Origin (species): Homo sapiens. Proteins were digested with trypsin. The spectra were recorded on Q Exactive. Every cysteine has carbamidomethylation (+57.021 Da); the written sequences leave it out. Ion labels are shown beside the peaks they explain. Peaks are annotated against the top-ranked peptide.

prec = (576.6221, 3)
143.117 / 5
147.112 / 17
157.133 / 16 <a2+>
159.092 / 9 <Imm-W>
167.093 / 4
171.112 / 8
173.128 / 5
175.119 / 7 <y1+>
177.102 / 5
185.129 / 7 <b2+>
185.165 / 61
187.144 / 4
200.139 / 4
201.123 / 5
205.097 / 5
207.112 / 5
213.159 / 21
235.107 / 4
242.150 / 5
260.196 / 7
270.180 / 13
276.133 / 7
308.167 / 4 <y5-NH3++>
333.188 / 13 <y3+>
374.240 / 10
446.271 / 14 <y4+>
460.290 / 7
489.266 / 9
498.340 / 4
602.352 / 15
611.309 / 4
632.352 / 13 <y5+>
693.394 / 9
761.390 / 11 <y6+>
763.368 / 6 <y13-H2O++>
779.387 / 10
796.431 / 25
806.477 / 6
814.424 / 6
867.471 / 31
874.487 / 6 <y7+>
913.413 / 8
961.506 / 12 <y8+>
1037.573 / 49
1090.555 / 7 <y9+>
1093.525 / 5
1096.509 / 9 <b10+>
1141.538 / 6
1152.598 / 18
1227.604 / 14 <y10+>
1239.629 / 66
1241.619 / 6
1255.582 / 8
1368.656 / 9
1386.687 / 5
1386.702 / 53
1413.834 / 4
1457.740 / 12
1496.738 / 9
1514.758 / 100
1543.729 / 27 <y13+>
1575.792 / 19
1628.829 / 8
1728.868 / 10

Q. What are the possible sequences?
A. ALANMHESLEWLASR
Confidence: 99%

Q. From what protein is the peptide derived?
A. Exocyst complex component 4 (EXOC4, Q96A65), residues 709 to 723.

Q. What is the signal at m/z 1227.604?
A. Identity of m/z 1227.604: y10+ - the last 10 residues (HESLEWLASR), charge 1+.